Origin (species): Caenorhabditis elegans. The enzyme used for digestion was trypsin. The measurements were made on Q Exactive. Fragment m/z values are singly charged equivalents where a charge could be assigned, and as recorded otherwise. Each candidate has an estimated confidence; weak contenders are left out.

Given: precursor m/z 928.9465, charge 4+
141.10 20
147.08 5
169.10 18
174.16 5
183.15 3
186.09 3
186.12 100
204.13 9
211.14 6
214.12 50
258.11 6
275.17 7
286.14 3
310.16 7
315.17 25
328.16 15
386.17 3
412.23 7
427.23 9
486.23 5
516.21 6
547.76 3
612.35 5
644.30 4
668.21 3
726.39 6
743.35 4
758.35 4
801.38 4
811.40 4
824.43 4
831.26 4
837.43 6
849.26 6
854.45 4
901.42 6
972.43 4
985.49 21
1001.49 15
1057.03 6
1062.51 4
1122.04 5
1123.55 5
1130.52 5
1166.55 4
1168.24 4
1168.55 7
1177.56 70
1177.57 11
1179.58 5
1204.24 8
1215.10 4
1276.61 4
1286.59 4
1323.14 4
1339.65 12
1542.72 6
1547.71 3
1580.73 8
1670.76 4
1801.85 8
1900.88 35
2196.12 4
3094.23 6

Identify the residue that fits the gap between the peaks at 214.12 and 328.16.
The peaks are 114.04 apart, matching asparagine (N) with residue mass 114.04.

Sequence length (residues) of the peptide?
The peptide has 32 residues.

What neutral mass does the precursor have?
The expression (m/z − 1.00728) × 4 evaluates to 3711.757 Da.

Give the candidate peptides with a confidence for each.
NVNVKPGDM[+15.9949]VSEGQELVVMEAMK[+226.0776]MQNSLHAGK
Posterior probability: 85%
Alternatives: none found

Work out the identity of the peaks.
- a2, 186.12
- b2, 214.12
- y15, 1900.88
- internal NSL, 315.17
- y9, 985.49
- b3, 328.16
- y10, 1339.65
- b4, 427.23
- y2, 204.13
- y14, 1801.85
- y4, 412.23
- b3-H2O, 310.16
- y3, 275.17
- internal QE, 258.11
- y7, 726.39
- y14++, 901.42
- b26-NH3++, 1542.72
- internal PGDM[+15.9949]V, 516.21
- y8-NH3, 837.43
- y17++, 1057.03
- b21++, 1122.04
- y6, 612.35
- b9++, 486.23
- b12, 1286.59
- b8, 824.43
- y8, 854.45
- y13, 1670.76
- internal GQ, 186.09

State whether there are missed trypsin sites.
No.

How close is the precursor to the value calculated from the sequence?
Calculated m/z 928.9461 implies an error of +0.5 ppm.

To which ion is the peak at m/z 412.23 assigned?
m/z 412.23 corresponds to y4, i.e. the last 4 residues (HAGK), charge 1+.